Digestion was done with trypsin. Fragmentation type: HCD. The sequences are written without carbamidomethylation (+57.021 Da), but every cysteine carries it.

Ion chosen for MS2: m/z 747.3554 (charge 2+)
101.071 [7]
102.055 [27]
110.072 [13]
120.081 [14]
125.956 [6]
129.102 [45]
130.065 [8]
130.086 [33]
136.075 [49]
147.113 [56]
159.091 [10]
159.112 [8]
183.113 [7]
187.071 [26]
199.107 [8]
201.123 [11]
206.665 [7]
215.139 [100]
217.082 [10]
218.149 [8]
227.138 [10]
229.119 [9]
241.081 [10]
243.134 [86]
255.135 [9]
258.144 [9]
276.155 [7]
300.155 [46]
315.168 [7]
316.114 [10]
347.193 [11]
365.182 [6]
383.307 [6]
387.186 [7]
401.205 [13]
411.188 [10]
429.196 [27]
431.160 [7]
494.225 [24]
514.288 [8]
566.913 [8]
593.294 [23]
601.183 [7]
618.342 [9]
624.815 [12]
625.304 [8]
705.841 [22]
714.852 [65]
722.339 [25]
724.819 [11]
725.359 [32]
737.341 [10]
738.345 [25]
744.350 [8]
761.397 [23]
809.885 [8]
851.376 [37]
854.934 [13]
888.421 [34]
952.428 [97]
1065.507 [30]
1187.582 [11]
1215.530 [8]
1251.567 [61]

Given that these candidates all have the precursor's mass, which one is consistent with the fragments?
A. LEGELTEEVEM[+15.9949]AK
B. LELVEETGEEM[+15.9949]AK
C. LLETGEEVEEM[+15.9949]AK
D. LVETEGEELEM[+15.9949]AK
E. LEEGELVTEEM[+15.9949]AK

Answer: A (LEGELTEEVEM[+15.9949]AK).

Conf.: very high, 99%
Marked peaks: 102.055 (imm. E); 129.102 (y1-H2O); 130.086 (y1-NH3); 147.113 (y1); 187.071 (int. EG); 201.123 (y2-NH3); 215.139 (a2); 218.149 (y2); 229.119 (int. EV); 243.134 (b2); 300.155 (b3); 316.114 (int. EGE); 365.182 (y3); 401.205 (a4); 411.188 (b4-H2O); 429.196 (b4); 494.225 (y4); 593.294 (y5); 722.339 (y6); 738.345 (p-H2O 2+); 851.376 (y7); 952.428 (y8); 1065.507 (y9); 1187.582 (y11-CH4SO); 1251.567 (y11)